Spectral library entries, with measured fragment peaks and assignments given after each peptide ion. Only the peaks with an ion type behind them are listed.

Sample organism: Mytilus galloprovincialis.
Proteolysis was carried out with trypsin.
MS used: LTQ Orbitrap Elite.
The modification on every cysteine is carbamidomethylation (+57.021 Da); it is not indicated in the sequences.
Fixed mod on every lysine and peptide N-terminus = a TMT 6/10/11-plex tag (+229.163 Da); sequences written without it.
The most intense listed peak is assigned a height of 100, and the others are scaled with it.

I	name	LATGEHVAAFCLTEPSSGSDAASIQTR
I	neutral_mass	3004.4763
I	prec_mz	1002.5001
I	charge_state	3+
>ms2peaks
102.05=1 [immonium E]
110.07=42 [immonium H]
120.08=3 [immonium F]
133.04=3 [immonium C(cam)]
158.09=2 [y1-NH3]
167.08=1 [PS-H2O internal]
171.11=1 [VA internal]
175.12=8 [y1]
185.09=2 [PS internal]
230.17=6 [cleaved tag]
237.13=1 [HV internal]
242.15=2 [IQ internal]
259.14=2 [y2-NH3]
274.12=2 [CL internal]
276.17=2 [y2]
290.15=1 [AAF internal]
308.11=3 [FC internal]
315.26=2 [a1]
343.25=3 [b1]
347.12=1 [SGSD internal]
379.14=1 [AFC internal]
387.20=2 [y3-NH3]
404.22=3 [y3]
410.73=2 [b6-H2O++]
414.29=3 [b2]
416.18=2 [PSSGS internal]
425.18=1 [TGEH internal]
460.26=1 [b7-H2O++]
515.34=5 [b3]
517.31=3 [y4]
531.20=2 [PSSGSD internal]
572.36=9 [b4]
604.34=5 [y5]
673.41=14 [a5]
675.38=4 [y6]
701.40=90 [b5]
746.42=27 [y7]
810.47=16 [a6]
838.46=100 [b6]
843.43=1 [y8-H2O]
861.44=3 [y8]
909.54=9 [a7]
937.53=37 [b7]
948.47=2 [y9]
1005.49=8 [y10]
1008.57=42 [b8]
1079.61=33 [b9]
1092.53=8 [y11]
1179.56=12 [y12]
1226.67=3 [b10]
1258.60=6 [y13-H2O]
1276.61=57 [y13]
1387.65=4 [y14-H2O]
1405.66=6 [y14]
1506.70=13 [y15]
1619.79=5 [y16]
1779.82=1 [y17]
//
Reliability: high, 99%

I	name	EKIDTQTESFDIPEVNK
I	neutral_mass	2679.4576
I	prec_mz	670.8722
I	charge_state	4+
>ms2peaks
102.05=8 [immonium E]
120.08=42 [immonium F]
199.11=41 [PE-CO internal]
207.11=20 [SF-CO internal]
227.10=44 [PE internal]
230.17=81 [cleaved tag]
231.10=3 [TE internal]
235.11=9 [SF internal]
263.10=4 [FD internal]
326.17=6 [DIP internal]
350.14=5 [SFD internal]
359.21=6 [b1]
376.28=42 [y1]
490.32=89 [y2]
514.31=5 [b5-H2O++]
589.39=63 [y3]
693.88=5 [b8-NH3++]
700.42=7 [y4-H2O]
716.47=4 [b2]
718.43=46 [y4]
737.40=3 [b9-NH3++]
798.46=6 [y5-NH3]
815.48=86 [y5]
867.95=7 [b11-H2O++]
933.50=10 [b12++]
944.58=85 [b4]
1173.68=52 [b6]
1274.74=32 [b7]
1403.78=41 [b8]
1472.79=11 [b9-H2O]
1490.82=16 [b9]
1752.90=100 [b11]
//
Reliability: high, 99%

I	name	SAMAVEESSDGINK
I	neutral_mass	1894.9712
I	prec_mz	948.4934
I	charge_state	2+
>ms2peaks
230.17=100 [cleaved tag]
274.12=2 [AMA internal]
289.21=15 [a1]
317.20=29 [b1]
360.24=19 [a2]
370.23=2 [b2-H2O]
376.28=17 [y1]
388.24=43 [b2]
473.29=3 [y2-NH3]
490.32=24 [y2]
491.28=16 [a3]
519.28=47 [b3]
562.32=13 [a4]
590.32=53 [b4]
603.40=3 [y3]
660.42=29 [y4]
689.38=25 [b5]
775.45=6 [y5]
790.43=3 [a6]
818.43=21 [b6]
862.48=7 [y6]
1034.50=8 [b8]
1078.55=5 [y8]
1207.60=5 [y9]
1236.56=10 [b10]
1293.58=11 [b11]
1306.66=4 [y10]
1377.70=2 [y11]
1508.74=2 [y12]
//
Reliability: high, 99%